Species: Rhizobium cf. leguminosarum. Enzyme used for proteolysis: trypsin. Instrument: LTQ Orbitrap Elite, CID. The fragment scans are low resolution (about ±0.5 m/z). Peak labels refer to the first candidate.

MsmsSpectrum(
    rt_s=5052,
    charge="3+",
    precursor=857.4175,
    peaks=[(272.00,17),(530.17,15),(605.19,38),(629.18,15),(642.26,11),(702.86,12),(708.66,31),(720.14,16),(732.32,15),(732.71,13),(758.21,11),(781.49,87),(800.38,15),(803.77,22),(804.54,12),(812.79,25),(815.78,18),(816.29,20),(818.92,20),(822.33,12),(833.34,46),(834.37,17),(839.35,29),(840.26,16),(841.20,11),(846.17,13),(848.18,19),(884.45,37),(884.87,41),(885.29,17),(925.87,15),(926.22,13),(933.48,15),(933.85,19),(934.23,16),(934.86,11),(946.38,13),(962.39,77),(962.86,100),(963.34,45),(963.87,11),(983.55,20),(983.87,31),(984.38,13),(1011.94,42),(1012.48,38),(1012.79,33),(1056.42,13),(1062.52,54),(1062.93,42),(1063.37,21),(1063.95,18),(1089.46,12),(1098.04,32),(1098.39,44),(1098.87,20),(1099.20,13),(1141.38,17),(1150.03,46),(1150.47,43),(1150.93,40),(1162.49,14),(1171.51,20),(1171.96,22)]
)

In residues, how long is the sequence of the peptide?
The peptide has 23 residues.

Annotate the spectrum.
y2 +PR	272.00
y5 +GFE	605.19
y6 +D	720.14
y7 +L	833.34
y8 +I	946.38
y14 2+	815.78
y15 2+ +H	884.87
y16 2+ +V	933.85
y17 2+ +G	962.86
y17 3+	642.26
y19 2+ +TV	1062.52
y19 3+	708.66
y20 2+ +A	1098.39
y21 2+ +F	1171.96
y21 3+	781.49
b15 2+	812.79
b17 2+ +IL	925.87
b18 2+ +D	983.87
b21 2+ +GFE	1150.03
b6-H2O	629.18
b5-H2O or y4-H2O	530.17
y18 2+ or b19 2+	1011.94
y7 isotope	834.37

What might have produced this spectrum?
DLFATVGVHTQAC[Carbamidomethyl]SHILDGFEPR (99%)

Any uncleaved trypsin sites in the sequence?
No missed cleavages.

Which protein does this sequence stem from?
Glutamyl-tRNA(Gln) amidotransferase subunit A (gatA, B5ZMJ0, Rhizobium leguminosarum), residues 80 to 102; number of other genes with the same peptide: 1.

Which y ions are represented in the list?
y2, y5, y6, y7, y8, y14, y15, y16, y17, y19, y20 and y21.

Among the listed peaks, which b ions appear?
b15, b17, b18 and b21.